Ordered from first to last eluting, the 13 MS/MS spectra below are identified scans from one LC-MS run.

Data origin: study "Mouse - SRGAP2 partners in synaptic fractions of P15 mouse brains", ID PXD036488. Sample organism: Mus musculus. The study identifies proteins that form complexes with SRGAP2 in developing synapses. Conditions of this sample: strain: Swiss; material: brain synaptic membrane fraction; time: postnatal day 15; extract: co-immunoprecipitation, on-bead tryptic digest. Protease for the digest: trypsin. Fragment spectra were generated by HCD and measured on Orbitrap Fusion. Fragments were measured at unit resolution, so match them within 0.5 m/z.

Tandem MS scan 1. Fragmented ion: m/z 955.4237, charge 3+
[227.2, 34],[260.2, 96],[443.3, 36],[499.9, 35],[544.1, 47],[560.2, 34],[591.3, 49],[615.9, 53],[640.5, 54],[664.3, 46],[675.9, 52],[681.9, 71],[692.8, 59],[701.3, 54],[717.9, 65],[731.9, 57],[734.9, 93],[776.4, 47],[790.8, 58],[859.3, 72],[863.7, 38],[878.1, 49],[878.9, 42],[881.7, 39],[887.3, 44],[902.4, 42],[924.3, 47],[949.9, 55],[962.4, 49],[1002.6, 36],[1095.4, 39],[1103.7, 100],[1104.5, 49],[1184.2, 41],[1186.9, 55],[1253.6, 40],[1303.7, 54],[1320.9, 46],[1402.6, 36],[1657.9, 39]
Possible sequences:
1. [Gln->pyro-Glu]-QSEDTNPESKESDTKNEVNGTSEDIK, 0.90
Theoretical neutral mass: 2863.2479 Da; Error: +0.5 ppm; Cleavages seen: 7 of 25; From protein: Luc7-like protein 3 (Luc7l3, Q5SUF2); Protein's organism: Mus musculus
Peaks accounted for: 260.2 y2; 544.1 b5; 591.3 y5; 717.9 y13 2+; 887.3 b16 2+; 962.4 y9; 1103.7 y20 2+

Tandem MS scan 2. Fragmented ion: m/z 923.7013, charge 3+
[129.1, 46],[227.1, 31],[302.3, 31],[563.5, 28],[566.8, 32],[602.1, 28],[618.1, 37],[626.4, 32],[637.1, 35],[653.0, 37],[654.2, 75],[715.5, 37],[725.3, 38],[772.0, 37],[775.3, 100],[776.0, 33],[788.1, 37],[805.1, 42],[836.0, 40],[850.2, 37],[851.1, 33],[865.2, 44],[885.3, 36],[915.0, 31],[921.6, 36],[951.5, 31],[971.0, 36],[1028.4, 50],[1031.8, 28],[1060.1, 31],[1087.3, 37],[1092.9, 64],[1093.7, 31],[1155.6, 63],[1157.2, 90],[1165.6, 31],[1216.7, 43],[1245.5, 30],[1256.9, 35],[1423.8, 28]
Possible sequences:
1. GAQEAEENPDADREFDDESSEDGEK, 0.90
Theoretical neutral mass: 2768.0805 Da; Error: +0.6 ppm; Cleavages seen: 7 of 24; From protein: Nuclear speckle splicing regulatory protein 1 (Nsrp1, Q5NCR9); Protein's organism: Mus musculus
Peaks accounted for: 129.1 b2 or y1-H2O; 715.5 b7; 772.0 y13 2+; 865.2 y15 2+; 971.0 y17 2+; 1092.9 y19 2+; 1157.2 y20 2+; 1256.9 y22 2+

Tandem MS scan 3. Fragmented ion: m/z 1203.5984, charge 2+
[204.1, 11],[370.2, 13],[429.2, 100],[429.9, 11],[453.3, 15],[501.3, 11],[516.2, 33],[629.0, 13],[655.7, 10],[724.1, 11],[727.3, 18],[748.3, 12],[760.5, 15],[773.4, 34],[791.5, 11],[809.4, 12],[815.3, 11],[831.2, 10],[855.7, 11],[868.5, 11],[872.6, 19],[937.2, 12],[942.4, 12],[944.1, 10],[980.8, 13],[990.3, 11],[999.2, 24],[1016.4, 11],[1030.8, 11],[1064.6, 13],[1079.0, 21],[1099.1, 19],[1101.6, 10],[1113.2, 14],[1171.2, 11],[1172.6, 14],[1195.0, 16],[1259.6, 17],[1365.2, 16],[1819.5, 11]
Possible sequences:
1. SHFESSTVRVESTSVGSISPGGAK, 0.90
Theoretical neutral mass: 2405.1823 Da; Error: -0.0 ppm; Cleavages seen: 6 of 23; From protein: Band 4.1-like protein 3 (Epb41l3, Q9WV92); Protein's organism: Mus musculus
Peaks accounted for: 429.2 y5; 501.3 b4; 516.2 y6; 748.3 a7; 773.4 y9; 872.6 y10; 942.4 y11-NH3; 1259.6 b11

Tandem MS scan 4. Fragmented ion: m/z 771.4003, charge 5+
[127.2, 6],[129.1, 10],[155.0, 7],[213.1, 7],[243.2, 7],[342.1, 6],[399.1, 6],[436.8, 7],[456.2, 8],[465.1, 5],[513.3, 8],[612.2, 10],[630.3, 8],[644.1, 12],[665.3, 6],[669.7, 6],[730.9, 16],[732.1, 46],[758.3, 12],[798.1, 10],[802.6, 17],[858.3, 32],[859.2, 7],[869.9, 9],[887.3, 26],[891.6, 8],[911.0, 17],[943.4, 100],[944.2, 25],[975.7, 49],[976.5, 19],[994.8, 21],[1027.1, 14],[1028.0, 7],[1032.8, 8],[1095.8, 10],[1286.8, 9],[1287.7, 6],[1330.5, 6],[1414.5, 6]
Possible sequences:
1. AGSGSGGGVQNGPPASPTLAHEAAPLPSGRPRPTTNLFTK, 0.90
Theoretical neutral mass: 3851.9667 Da; Error: -0.4 ppm; Cleavages seen: 11 of 39; From protein: MAP/microtubule affinity-regulating kinase 4 (Mark4, Q8CIP4); Protein's organism: Mus musculus
Peaks accounted for: 129.1 b2; 342.1 b5-H2O; 399.1 b6-H2O; 436.8 b11 2+; 456.2 b7-H2O; 513.3 b8-H2O; 612.2 b9-H2O; 630.3 b9; 730.9 y20 3+; 758.3 b10; 858.3 y24 3+; 887.3 y25 3+; 891.6 y16 2+; 911.0 y26 3+; 943.4 y27 3+; 975.7 y28 3+; 994.8 y29 3+; 1032.8 y30 3+; 1095.8 y20 2+; 1286.8 y24 2+; 1330.5 y25 2+; 1414.5 y27 2+

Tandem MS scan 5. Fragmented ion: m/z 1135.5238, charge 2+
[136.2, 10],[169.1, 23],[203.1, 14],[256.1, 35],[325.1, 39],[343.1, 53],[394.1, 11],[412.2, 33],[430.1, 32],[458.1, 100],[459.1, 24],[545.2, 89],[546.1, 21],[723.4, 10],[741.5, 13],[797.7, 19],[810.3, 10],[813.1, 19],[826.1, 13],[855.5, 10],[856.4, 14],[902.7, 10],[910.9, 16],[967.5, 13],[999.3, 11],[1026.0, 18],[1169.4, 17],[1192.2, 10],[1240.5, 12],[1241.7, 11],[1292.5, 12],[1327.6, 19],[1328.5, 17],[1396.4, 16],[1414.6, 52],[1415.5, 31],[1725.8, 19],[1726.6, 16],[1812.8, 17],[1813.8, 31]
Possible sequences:
1. TGSLSDYSRSDASSPTISPASSP, 0.90
Theoretical neutral mass: 2269.0346 Da; Error: -0.7 ppm; Cleavages seen: 9 of 22; From protein: Krueppel-like factor 13 (Klf13, Q9JJZ6); Protein's organism: Mus musculus
Peaks accounted for: 136.2 immonium Y; 203.1 y2; 458.1 y5; 459.1 y5 isotope; 545.2 y6; 546.1 y6 isotope; 855.5 y17 2+; 856.4 y9; 967.5 b9; 1169.4 b11; 1240.5 b12; 1241.7 b12 isotope; 1327.6 b13; 1328.5 b13 isotope; 1396.4 b14-H2O; 1414.6 b14; 1415.5 b14 isotope; 1725.8 b17; 1726.6 b17 isotope; 1812.8 b18

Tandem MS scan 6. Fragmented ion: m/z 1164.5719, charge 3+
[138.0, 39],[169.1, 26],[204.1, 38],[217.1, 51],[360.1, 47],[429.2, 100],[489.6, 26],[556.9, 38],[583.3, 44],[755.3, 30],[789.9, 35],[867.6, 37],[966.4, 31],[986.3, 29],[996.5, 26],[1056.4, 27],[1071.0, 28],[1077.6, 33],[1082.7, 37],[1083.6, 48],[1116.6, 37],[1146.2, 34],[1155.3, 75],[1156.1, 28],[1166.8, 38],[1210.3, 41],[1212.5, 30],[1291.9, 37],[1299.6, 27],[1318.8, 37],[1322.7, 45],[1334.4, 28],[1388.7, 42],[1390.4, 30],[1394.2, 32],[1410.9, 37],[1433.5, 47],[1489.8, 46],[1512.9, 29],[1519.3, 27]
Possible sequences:
1. IMPATLGATQAQPESSVGSSPSQTAVQVDSHPGQK, 0.90
Theoretical neutral mass: 3490.6998 Da; Error: -1.7 ppm; Cleavages seen: 10 of 34; From protein: BRD4-interacting chromatin-remodeling complex-associated protein-like (Bicral, Q8CHH5); Protein's organism: Mus musculus
Peaks accounted for: 217.1 a2; 429.2 y4; 583.3 y11 2+; 755.3 b8; 789.9 y15 2+; 867.6 y8; 966.4 b10-H2O; 1083.6 y33 3+; 1155.3 y23 2+; 1318.8 y26 2+; 1433.5 y29 2+; 1489.8 y30 2+

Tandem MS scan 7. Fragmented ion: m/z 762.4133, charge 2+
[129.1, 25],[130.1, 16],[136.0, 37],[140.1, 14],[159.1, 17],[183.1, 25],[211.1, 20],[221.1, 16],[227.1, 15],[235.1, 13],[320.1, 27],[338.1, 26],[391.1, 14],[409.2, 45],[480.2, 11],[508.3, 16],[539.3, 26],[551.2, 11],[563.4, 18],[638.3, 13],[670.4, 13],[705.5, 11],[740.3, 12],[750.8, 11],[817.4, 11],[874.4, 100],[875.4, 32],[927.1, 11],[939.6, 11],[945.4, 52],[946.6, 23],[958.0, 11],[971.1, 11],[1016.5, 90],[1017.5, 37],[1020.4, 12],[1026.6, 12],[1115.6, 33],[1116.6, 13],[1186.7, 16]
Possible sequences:
1. SSYAVAAPVDFLRK, 0.90
Theoretical neutral mass: 1522.8144 Da; Error: -1.5 ppm; Cleavages seen: 6 of 13; From protein: Membrane-associated phosphatidylinositol transfer protein 1 (Pitpnm1, O35954); Protein's organism: Mus musculus
Peaks accounted for: 129.1 y1-H2O; 136.0 immonium Y; 320.1 b3-H2O; 338.1 b3; 391.1 b4-H2O; 409.2 b4; 480.2 a5; 508.3 b5; 551.2 a6; 563.4 y4; 874.4 y7; 875.4 y7 isotope; 945.4 y8; 946.6 y8 isotope; 1016.5 y9; 1017.5 y9 isotope; 1115.6 y10; 1116.6 y10 isotope; 1186.7 y11

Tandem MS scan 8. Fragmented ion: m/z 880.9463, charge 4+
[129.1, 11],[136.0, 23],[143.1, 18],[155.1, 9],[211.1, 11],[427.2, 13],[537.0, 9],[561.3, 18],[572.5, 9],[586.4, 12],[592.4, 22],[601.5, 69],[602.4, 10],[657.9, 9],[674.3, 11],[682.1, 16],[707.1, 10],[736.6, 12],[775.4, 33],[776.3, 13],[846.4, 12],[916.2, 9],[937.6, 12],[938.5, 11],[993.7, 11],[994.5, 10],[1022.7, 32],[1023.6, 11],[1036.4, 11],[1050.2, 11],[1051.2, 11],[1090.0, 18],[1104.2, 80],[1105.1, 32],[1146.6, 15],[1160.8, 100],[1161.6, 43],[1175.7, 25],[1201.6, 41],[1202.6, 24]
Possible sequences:
1. YGPQFTLQHVPDYRQNVYIPGSNATLTNAAGK, 0.90
Theoretical neutral mass: 3519.7535 Da; Error: +0.7 ppm; Cleavages seen: 9 of 31
Peaks accounted for: 129.1 y1-H2O; 136.0 immonium Y; 537.0 b9 2+; 561.3 y6; 586.4 b10 2+; 601.5 y13 2+; 657.9 y14 2+; 674.3 y7; 682.1 b17 3+; 736.6 b18 3+; 775.4 y8; 776.3 y8 isotope; 846.4 y9; 916.2 b24 3+ or b15 2+; 1022.7 b17 2+; 1104.2 b18 2+; 1160.8 b19 2+; 1175.7 y22 2+; 1201.6 y13; 1202.6 y13 isotope

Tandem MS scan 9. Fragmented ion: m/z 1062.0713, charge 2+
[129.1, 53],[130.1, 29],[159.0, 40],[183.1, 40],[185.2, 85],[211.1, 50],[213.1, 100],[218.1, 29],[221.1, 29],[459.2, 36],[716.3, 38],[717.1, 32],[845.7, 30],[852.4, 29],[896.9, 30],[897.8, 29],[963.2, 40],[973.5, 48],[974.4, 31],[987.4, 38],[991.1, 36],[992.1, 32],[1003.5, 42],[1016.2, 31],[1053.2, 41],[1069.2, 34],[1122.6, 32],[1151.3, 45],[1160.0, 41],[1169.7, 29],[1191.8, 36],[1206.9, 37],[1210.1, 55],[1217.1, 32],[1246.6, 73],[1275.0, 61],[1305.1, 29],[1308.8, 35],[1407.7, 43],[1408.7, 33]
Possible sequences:
1. SLAERLTSDTSFVGTVGALAK, 0.90
Theoretical neutral mass: 2122.1270 Da; Error: +0.5 ppm; Cleavages seen: 5 of 20; From protein: Testis-specific Y-encoded-like protein 5 (Tspyl5, Q69ZB3); Protein's organism: Mus musculus
Peaks accounted for: 129.1 y1-H2O; 183.1 b2-H2O; 218.1 y2; 459.2 y5; 716.3 y8; 852.4 b17-H2O 2+; 896.9 b18 2+; 973.5 b9; 974.4 b9 isotope; 1053.2 precursor-H2O 2+; 1407.7 b13; 1408.7 b13 isotope

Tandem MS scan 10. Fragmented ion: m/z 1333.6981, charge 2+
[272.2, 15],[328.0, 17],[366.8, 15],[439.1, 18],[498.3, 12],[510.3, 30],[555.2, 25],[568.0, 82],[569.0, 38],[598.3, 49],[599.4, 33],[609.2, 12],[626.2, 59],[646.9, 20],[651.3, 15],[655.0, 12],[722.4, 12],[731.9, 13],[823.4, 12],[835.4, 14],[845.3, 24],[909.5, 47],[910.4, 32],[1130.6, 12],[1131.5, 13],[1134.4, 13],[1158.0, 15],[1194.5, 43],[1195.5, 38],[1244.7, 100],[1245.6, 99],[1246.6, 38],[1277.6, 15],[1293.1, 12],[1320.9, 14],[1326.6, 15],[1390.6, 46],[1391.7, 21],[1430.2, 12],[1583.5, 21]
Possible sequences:
1. AVQGGAAAPVVGAVQPVPGMPPM[Oxidation]PQAPR, 0.90
Theoretical neutral mass: 2665.3832 Da; Error: -0.6 ppm; Cleavages seen: 8 of 27; From protein: U1 small nuclear ribonucleoprotein A (Snrpa, Q62189); Protein's organism: Mus musculus
Peaks accounted for: 272.2 y2; 328.0 a4; 555.2 b7; 568.0 y5; 569.0 y5 isotope; 598.3 a8; 609.2 b8-NH3; 626.2 b8; 845.3 y16 2+; 909.5 y8; 910.4 y8 isotope; 1130.6 b14-H2O; 1131.5 b14-NH3; 1194.5 y11; 1195.5 y11 isotope; 1390.6 y13; 1391.7 y13 isotope

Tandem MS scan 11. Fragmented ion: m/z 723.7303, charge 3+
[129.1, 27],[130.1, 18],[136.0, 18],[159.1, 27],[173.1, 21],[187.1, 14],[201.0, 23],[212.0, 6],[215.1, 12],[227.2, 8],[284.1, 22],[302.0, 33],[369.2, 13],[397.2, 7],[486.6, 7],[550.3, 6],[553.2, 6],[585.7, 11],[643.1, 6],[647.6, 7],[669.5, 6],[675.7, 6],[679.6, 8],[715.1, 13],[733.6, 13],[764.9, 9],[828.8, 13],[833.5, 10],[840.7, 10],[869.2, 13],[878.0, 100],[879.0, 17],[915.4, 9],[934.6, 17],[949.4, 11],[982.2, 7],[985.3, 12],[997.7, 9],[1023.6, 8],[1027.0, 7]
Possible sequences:
1. AETLPEVEAELSQRIAALTK, 0.90
Theoretical neutral mass: 2168.1689 Da; Error: +0.1 ppm; Cleavages seen: 5 of 19; From protein: Liprin-alpha 4 (Ppfia4, B8QI36); Protein's organism: Mus musculus
Peaks accounted for: 129.1 y1-H2O; 173.1 a2; 201.0 b2; 284.1 b3-H2O; 302.0 b3; 397.2 b4-H2O; 553.2 y15 3+; 585.7 y16 3+; 764.9 y14 2+; 878.0 y16 2+; 934.6 y17 2+; 985.3 y18 2+

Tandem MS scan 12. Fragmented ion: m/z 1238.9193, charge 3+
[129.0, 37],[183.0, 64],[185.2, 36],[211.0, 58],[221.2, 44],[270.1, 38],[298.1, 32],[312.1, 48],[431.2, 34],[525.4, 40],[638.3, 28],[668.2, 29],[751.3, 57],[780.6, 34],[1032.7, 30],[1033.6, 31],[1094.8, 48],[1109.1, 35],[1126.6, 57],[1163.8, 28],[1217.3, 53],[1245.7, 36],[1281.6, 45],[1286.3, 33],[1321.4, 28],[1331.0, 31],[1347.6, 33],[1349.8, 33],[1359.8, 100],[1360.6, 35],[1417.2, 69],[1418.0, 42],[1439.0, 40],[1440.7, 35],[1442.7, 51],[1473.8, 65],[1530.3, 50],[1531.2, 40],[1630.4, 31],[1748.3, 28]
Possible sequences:
1. ALLGTSLLLDGVESESDEEFFDAEDGDSQAARTVK, 0.90
Theoretical neutral mass: 3713.7432 Da; Error: -1.9 ppm; Cleavages seen: 13 of 34; From protein: Intermembrane lipid transfer protein VPS13C (Vps13c, Q8BX70); Protein's organism: Mus musculus
Peaks accounted for: 129.0 y1-H2O; 185.2 b2; 270.1 a3; 298.1 b3; 525.4 b6-H2O; 638.3 b7-H2O; 1032.7 y10; 1109.1 y20 2+; 1217.3 y22 2+; 1281.6 y23 2+; 1331.0 y24 2+; 1347.6 y13; 1359.8 y25 2+; 1417.2 y26 2+; 1473.8 y27 2+; 1530.3 y28 2+; 1630.4 y30 2+

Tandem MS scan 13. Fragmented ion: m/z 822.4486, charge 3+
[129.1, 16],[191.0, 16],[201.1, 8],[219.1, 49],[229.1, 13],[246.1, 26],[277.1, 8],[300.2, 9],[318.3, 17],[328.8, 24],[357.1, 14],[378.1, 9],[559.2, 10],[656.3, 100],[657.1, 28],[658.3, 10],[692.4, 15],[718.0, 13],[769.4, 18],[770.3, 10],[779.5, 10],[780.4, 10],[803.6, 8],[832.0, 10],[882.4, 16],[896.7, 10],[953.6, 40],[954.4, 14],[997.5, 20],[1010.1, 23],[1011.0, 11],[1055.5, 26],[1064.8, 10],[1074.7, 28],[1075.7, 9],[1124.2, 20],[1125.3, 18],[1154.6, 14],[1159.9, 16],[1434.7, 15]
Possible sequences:
1. FAVELNELDPVLKDLLPPTDAR, 0.99
Theoretical neutral mass: 2464.3213 Da; Error: +1.1 ppm; Cleavages seen: 13 of 21; From protein: Oxysterol-binding protein-related protein 6 (Osbpl6, Q8BXR9); Protein's organism: Mus musculus
Peaks accounted for: 191.0 a2; 201.1 b2-H2O; 219.1 b2; 229.1 y2-NH3; 246.1 y2; 300.2 b3-H2O; 328.8 y6 2+; 559.2 y5; 656.3 y6; 657.1 y6 isotope; 718.0 y13 2+; 769.4 y7; 770.3 y7 isotope; 803.6 b7; 832.0 y15 2+; 882.4 y8; 896.7 y16 2+ or b16-H2O 2+; 953.6 y17 2+; 997.5 y9; 1010.1 y18 2+; 1074.7 y19 2+; 1124.2 y20 2+; 1159.9 y21 2+; 1434.7 y13